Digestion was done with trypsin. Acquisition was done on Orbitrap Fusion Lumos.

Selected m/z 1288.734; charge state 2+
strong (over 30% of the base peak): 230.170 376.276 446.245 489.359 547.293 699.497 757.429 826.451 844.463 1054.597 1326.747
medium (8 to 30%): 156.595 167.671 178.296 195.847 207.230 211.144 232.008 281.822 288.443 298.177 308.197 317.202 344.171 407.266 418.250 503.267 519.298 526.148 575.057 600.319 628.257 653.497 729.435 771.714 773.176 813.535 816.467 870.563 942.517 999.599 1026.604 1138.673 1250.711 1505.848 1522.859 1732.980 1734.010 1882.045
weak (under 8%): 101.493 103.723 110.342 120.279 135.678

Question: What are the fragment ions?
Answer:
mz,ion
376.276,y_1+
489.359,y_2+
699.497,y_4+
813.535,y_5+
870.563,y_6+
999.599,y_7+
1326.747,y_10+
1522.859,y_12+
317.202,b_1+
446.245,b_2+
547.293,b_3+
757.429,b_5+
844.463,b_6+
1054.597,b_8+
1250.711,b_10+
1505.848,y_12-NH3+
826.451,b_6-H2O+
418.250,a_2+
519.298,a_3+
729.435,a_5+
816.467,a_6+
1026.604,a_8+
211.144,PL internal
298.177,PLS internal
308.197,PLP internal
407.266,PLPV internal
628.257,PTEEGN internal
230.170,cleaved tag

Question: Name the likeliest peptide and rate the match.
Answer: [TMT6plex]-SETPLSPLPVPTEEGNPLLK[TMT6plex] (firm, 99%)

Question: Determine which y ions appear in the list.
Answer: y1, y2, y4, y5, y6, y7, y10 and y12.

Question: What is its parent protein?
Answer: Amino acid transporter (SLC1A5, K7ZSN9), residues 507 to 526.